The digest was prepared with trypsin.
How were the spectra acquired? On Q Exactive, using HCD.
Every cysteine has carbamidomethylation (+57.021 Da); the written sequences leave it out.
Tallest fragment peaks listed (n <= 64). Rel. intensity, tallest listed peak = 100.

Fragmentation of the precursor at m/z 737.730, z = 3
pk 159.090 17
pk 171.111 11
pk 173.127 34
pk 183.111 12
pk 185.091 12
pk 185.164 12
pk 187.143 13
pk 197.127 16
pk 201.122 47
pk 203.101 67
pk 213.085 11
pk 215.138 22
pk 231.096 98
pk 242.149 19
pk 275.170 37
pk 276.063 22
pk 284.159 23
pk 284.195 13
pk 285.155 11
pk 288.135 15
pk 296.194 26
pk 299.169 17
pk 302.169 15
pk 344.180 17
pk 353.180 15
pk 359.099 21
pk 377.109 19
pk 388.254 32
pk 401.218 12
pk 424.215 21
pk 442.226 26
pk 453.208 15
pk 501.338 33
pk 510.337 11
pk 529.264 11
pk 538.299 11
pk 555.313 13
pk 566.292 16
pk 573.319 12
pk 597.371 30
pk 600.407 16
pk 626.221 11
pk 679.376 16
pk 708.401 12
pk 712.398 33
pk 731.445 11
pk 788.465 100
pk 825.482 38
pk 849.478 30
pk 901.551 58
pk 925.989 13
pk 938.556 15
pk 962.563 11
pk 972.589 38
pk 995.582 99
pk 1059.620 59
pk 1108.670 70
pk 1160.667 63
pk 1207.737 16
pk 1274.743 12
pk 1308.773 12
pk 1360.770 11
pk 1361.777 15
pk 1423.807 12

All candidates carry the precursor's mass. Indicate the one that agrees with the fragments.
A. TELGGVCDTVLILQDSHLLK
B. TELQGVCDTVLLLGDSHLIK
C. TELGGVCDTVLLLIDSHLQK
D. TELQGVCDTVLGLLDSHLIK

Final answer: D, TELQGVCDTVLGLLDSHLIK.

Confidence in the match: confident
Fragment ions: y3²⁺ = 187.143 | y4 = 510.337 | y5 = 597.371 | y6 = 712.398 | y7 = 825.482 | y8 = 938.556 | y9 = 995.582 | y10 = 1108.670 | y11 = 1207.737 | y12 = 1308.773 | y13 = 1423.807 | b2 = 231.096 | b3 = 344.180 | b5 = 529.264 | y17-NH3²⁺ = 925.989 | b2-H2O = 213.085 | a2 = 203.101 | internal LGL = 284.195 | internal QGV = 285.155 | internal LQG = 299.169 | internal CDT-H2O = 359.099 | internal CDT = 377.109 | internal LDSH = 453.208